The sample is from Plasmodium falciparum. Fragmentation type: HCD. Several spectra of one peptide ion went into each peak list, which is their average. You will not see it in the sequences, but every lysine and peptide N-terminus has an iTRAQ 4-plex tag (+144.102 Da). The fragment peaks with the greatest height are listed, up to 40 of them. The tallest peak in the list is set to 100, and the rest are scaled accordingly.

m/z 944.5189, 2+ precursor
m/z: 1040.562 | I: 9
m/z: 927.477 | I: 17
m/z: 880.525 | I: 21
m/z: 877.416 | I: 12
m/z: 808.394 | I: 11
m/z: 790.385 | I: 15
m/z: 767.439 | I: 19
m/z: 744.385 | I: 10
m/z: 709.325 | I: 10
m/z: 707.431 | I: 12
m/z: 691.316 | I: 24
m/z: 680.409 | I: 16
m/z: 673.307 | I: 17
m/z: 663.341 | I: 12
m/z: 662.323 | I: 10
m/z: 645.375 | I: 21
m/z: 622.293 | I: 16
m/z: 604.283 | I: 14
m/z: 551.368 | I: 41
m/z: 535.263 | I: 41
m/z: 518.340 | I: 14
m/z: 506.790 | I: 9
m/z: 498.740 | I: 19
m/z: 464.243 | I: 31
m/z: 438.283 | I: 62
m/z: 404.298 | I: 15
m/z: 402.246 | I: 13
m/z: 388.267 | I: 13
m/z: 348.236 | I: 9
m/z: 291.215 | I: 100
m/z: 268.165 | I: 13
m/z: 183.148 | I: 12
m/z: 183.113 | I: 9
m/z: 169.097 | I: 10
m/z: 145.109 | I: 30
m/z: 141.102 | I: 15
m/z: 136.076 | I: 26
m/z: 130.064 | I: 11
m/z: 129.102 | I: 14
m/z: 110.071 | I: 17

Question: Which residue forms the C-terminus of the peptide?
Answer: Lysine (K)

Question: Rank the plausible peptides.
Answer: FNESSVSILSELFK 99%

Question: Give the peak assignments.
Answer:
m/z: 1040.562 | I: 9 none
m/z: 927.477 | I: 17 none
m/z: 880.525 | I: 21 y6
m/z: 877.416 | I: 12 b7-H2O
m/z: 808.394 | I: 11 b6
m/z: 790.385 | I: 15 b6-H2O
m/z: 767.439 | I: 19 y5
m/z: 744.385 | I: 10 none
m/z: 709.325 | I: 10 b5
m/z: 707.431 | I: 12 none
m/z: 691.316 | I: 24 b5-H2O
m/z: 680.409 | I: 16 y4
m/z: 673.307 | I: 17 none
m/z: 663.341 | I: 12 none
m/z: 662.323 | I: 10 none
m/z: 645.375 | I: 21 none
m/z: 622.293 | I: 16 b4
m/z: 604.283 | I: 14 b4-H2O
m/z: 551.368 | I: 41 y3
m/z: 535.263 | I: 41 b3
m/z: 518.340 | I: 14 none
m/z: 506.790 | I: 9 none
m/z: 498.740 | I: 19 none
m/z: 464.243 | I: 31 none
m/z: 438.283 | I: 62 y2
m/z: 404.298 | I: 15 none
m/z: 402.246 | I: 13 none
m/z: 388.267 | I: 13 none
m/z: 348.236 | I: 9 none
m/z: 291.215 | I: 100 y1
m/z: 268.165 | I: 13 none
m/z: 183.148 | I: 12 none
m/z: 183.113 | I: 9 none
m/z: 169.097 | I: 10 none
m/z: 145.109 | I: 30 cleaved tag
m/z: 141.102 | I: 15 none
m/z: 136.076 | I: 26 none
m/z: 130.064 | I: 11 none
m/z: 129.102 | I: 14 none
m/z: 110.071 | I: 17 none

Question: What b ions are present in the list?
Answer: b3, b4, b5 and b6.

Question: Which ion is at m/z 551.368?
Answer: That's y3 at m/z 551.368, in other words the last 3 residues (LFK), charge 1+.

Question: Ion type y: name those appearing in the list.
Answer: y1, y2, y3, y4, y5 and y6.